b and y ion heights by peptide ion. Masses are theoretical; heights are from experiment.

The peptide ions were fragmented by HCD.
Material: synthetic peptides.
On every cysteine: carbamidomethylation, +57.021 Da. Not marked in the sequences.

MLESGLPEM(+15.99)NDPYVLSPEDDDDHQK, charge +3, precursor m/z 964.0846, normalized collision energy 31
[147.1128,15%] = y(1)
[245.1318,63%] = b(2)
[374.1744,5%] = b(3)
[412.2303,51%] = y(3)
[461.2065,3%] = b(4)
[518.2279,16%] = b(5)
[527.2573,13%] = y(4)
[549.7203,55%] = y(9)++
[593.2364,19%] = y(10)++
[631.3120,16%] = b(6)
[642.2842,35%] = y(5)
[699.3126,3%] = y(12)++
[728.3647,5%] = b(7)
[757.3111,19%] = y(6)
[829.3707,11%] = y(14)++
[857.4073,9%] = b(8)
[872.3381,11%] = y(7)
[1098.4335,100%] = y(9)
[1130.4709,27%] = y(19)++
[1185.4655,27%] = y(10)
[1215.5237,5%] = y(21)++
[1298.5496,40%] = y(11)
[1397.6179,5%] = y(12)
[1657.7340,22%] = y(14)

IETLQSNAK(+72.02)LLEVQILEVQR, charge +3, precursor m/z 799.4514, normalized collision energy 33
[175.1190,100%] = y(1)
[243.1339,32%] = b(2)
[303.1775,7%] = y(2)
[402.2459,18%] = y(3)
[531.2885,29%] = y(4)
[585.3243,11%] = b(5)
[642.3639,9%] = b(11)++
[644.3726,49%] = y(5)
[757.4567,33%] = y(6)
[857.4363,13%] = b(8)
[876.9907,26%] = b(15)++
[885.5153,19%] = y(7)
[970.5442,17%] = y(16)++
[984.5837,31%] = y(8)
[1057.5524,27%] = b(9)
[1113.6262,24%] = y(9)
[1170.6365,9%] = b(10)
[1226.7103,9%] = y(10)
[1283.7206,26%] = b(11)

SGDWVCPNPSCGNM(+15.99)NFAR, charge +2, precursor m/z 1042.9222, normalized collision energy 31
[175.1190,98%] = y(1)
[246.1561,20%] = y(2)
[260.0877,37%] = b(3)
[446.1670,100%] = b(4)
[507.2674,15%] = y(4)
[545.2354,84%] = b(5)
[768.3458,3%] = y(6)
[825.3672,27%] = y(7)
[916.3618,11%] = b(8)
[1072.4299,35%] = y(9)
[1169.4827,1%] = y(10)

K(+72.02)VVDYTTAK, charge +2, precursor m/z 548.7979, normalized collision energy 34
[147.1128,10%] = y(1)
[218.1499,10%] = y(2)
[300.1918,22%] = b(2)
[319.1976,17%] = y(3)
[399.2602,6%] = b(3)
[420.2453,16%] = y(4)
[514.2871,3%] = b(4)
[583.3086,24%] = y(5)
[677.3505,1%] = b(5)
[698.3356,28%] = y(6)
[797.4039,100%] = y(7)
[896.4724,24%] = y(8)

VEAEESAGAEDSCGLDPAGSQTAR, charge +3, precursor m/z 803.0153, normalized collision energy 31
[175.1190,11%] = y(1)
[229.1183,20%] = b(2)
[246.1561,4%] = y(2)
[300.1554,10%] = b(3)
[347.2037,5%] = y(3)
[394.2065,36%] = y(8)++
[429.1980,4%] = b(4)
[451.7200,2%] = y(9)++
[475.2623,5%] = y(4)
[558.2406,6%] = b(5)
[562.2944,7%] = y(5)
[619.3158,24%] = y(6)
[645.2726,4%] = b(6)
[690.3529,14%] = y(7)
[716.3098,3%] = b(7)
[787.4057,100%] = y(8)
[844.3683,6%] = b(9)
[846.3681,3%] = y(17)++
[902.4326,27%] = y(9)
[973.4109,2%] = b(10)
[989.9240,1%] = y(20)++
[1015.5167,1%] = y(10)
[1054.4453,1%] = y(21)++
[1072.5382,6%] = y(11)
[1088.4379,2%] = b(11)
[1175.4698,1%] = b(12)
[1232.5688,1%] = y(12)
[1319.6008,1%] = y(13)
[1392.5220,2%] = b(14)
[1434.6278,1%] = y(14)
[1620.6329,1%] = b(16)
[1634.7075,1%] = y(16)

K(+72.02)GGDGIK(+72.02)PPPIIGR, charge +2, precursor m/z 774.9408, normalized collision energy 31
[175.1190,16%] = y(1)
[232.1404,11%] = y(2)
[258.1448,8%] = b(2)
[315.1663,8%] = b(3)
[345.2245,8%] = y(3)
[375.2371,9%] = y(7)++
[430.1932,17%] = b(4)
[458.3085,1%] = y(4)
[487.2147,2%] = b(5)
[546.2902,3%] = b(10)++
[555.3613,8%] = y(5)
[600.2988,11%] = b(6)
[652.4141,17%] = y(6)
[687.8850,3%] = b(13)++
[749.4669,85%] = y(7)
[800.4149,11%] = b(7)
[897.4677,1%] = b(8)
[949.5829,24%] = y(8)
[994.5204,4%] = b(9)
[1091.5731,100%] = b(10)
[1119.6885,5%] = y(10)
[1234.7155,1%] = y(11)
[1291.7368,1%] = y(12)
[1317.7413,1%] = b(12)
[1348.7583,3%] = y(13)

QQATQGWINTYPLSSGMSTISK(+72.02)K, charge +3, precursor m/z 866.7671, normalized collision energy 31
[147.1128,4%] = y(1)
[347.2289,2%] = y(2)
[434.2609,3%] = y(3)
[547.3450,1%] = y(4)
[549.2790,2%] = y(10)++
[557.2678,1%] = b(5)
[614.2892,2%] = b(6)
[648.3926,1%] = y(5)
[654.3474,3%] = y(12)++
[735.4247,3%] = y(6)
[800.3686,2%] = b(7)
[843.4244,1%] = y(15)++
[866.4652,100%] = y(7)
[913.4526,3%] = b(8)
[923.4866,2%] = y(8)
[1010.5187,3%] = y(9)
[1027.4956,1%] = b(9)
[1097.5507,5%] = y(10)
[1128.5432,1%] = b(10)
[1307.6875,10%] = y(12)
[1571.7986,1%] = y(14)
[1685.8414,1%] = y(15)

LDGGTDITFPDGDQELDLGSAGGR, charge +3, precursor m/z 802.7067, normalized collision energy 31
[175.1190,64%] = y(1)
[229.1183,30%] = b(2)
[232.1404,2%] = y(2)
[286.1397,6%] = b(3)
[289.1619,22%] = y(3)
[343.1612,10%] = b(4)
[360.1990,7%] = y(4)
[444.2089,13%] = b(5)
[447.2310,19%] = y(5)
[504.2525,100%] = y(6)
[559.2358,13%] = b(6)
[609.2914,3%] = y(12)++
[617.3365,43%] = y(7)
[672.3199,16%] = b(7)
[732.3635,54%] = y(8)
[743.8420,34%] = y(15)++
[773.3676,10%] = b(8)
[817.3763,2%] = y(16)++
[845.4476,24%] = y(9)
[920.4360,10%] = b(9)
[974.4902,18%] = y(10)
[1089.5009,1%] = y(22)++
[1102.5487,18%] = y(11)
[1189.5371,6%] = b(12)
[1274.5972,9%] = y(13)
[1304.5641,1%] = b(13)
[1389.6240,15%] = y(14)
[1486.6769,1%] = y(15)

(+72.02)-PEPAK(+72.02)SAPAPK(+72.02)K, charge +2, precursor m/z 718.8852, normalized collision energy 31
[147.1128,20%] = y(1)
[170.0812,61%] = b(1)
[299.1237,17%] = b(2)
[347.2289,10%] = y(2)
[396.1765,12%] = b(3)
[444.2816,90%] = y(3)
[467.2137,14%] = b(4)
[485.7820,6%] = y(8)++
[515.3188,6%] = y(4)
[569.8270,100%] = y(10)++
[612.3715,57%] = y(5)
[634.3483,1%] = y(11)++
[667.3297,6%] = b(5)
[683.4086,27%] = y(6)
[754.3618,2%] = b(6)
[770.4407,48%] = y(7)
[825.3989,1%] = b(7)
[922.4517,1%] = b(8)
[970.5568,14%] = y(8)
[1041.5939,10%] = y(9)
[1138.6466,26%] = y(10)
[1267.6892,7%] = y(11)
[1290.6576,1%] = b(11)